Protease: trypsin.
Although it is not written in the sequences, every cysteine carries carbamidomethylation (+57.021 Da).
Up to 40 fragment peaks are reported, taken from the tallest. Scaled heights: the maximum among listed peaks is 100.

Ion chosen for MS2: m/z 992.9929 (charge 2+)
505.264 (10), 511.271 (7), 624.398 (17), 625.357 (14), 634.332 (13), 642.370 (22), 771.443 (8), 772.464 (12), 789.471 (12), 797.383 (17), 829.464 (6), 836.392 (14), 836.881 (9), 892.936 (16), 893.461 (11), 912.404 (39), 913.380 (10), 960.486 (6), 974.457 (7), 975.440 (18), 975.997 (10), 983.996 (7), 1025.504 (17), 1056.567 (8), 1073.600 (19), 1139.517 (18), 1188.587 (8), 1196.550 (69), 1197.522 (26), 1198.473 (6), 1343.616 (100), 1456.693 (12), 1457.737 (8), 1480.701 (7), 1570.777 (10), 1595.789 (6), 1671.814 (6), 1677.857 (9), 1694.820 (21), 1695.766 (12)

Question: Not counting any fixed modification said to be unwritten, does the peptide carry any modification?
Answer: None to report.

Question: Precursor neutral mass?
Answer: Taking the proton mass 1.00728 off the m/z and then multiplying by 2 gives 1983.971 Da.

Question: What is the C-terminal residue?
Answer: That is lysine (K).

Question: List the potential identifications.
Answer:
* SIITNIFGNLDYEDVGSK - confident, 99%

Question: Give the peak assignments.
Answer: 505.26 -> y5, 797.38 -> y7, 912.40 -> y8, 1025.50 -> y9, 1139.52 -> y10, 1196.55 -> y11, 1343.62 -> y12, 1456.69 -> y13, 1570.78 -> y14, 1671.81 -> y15, 836.39 -> y15 2+, 892.94 -> y16 2+, 642.37 -> b6, 789.47 -> b7, 960.49 -> b9, 1073.60 -> b10, 1188.59 -> b11, 1480.70 -> b13, 1595.79 -> b14, 1694.82 -> b15, 511.27 -> b5-H2O, 625.36 -> b6-NH3, 771.44 -> b7-H2O, 829.46 -> b8-NH3, 1056.57 -> b10-NH3, 1677.86 -> b15-NH3, 984.00 -> precursor-H2O 2+, 836.88 -> y15 2+ isotope